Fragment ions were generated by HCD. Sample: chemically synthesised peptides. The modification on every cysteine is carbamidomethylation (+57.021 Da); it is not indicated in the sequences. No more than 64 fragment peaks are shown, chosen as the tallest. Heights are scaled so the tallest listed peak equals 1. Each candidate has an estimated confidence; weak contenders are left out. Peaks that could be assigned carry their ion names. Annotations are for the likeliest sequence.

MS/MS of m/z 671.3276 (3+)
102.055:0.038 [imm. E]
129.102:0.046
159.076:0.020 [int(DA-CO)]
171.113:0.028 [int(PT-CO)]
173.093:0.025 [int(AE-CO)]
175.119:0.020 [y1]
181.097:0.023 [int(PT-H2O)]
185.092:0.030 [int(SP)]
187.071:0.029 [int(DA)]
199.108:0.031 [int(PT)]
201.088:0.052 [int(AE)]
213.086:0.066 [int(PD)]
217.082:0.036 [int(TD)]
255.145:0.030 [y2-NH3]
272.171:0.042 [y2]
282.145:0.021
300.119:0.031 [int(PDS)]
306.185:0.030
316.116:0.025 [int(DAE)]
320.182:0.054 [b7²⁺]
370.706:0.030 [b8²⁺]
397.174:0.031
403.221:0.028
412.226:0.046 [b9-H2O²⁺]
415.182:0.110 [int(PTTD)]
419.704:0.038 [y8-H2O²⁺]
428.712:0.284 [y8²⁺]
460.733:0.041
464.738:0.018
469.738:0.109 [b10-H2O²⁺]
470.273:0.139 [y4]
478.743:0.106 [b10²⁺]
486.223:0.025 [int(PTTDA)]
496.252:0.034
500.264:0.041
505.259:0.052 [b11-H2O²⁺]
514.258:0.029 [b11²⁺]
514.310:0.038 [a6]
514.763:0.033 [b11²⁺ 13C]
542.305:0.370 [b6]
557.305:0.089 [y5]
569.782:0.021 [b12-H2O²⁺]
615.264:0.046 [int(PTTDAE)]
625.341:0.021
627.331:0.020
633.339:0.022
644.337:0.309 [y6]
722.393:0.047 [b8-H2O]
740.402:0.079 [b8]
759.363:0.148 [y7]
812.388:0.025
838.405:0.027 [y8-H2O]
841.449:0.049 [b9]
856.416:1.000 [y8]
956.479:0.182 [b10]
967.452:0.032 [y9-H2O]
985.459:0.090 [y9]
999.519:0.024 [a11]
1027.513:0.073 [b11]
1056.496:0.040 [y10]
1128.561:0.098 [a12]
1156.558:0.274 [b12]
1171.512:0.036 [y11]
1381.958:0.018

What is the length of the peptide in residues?
Number of residues: 20.

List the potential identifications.
GARGSLPTTDAEPDSSPTPR
Assignment confidence: 99%

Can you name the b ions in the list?
b6, b7, b8, b9, b10, b11 and b12.

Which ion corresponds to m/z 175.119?
The peak at m/z 175.119 is y1: the last residue (R), charge 1+.

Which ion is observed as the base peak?
m/z 856.416 is y8: the last 8 residues (PDSSPTPR), charge 1+.

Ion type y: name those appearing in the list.
y1, y2, y4, y5, y6, y7, y8, y9, y10 and y11.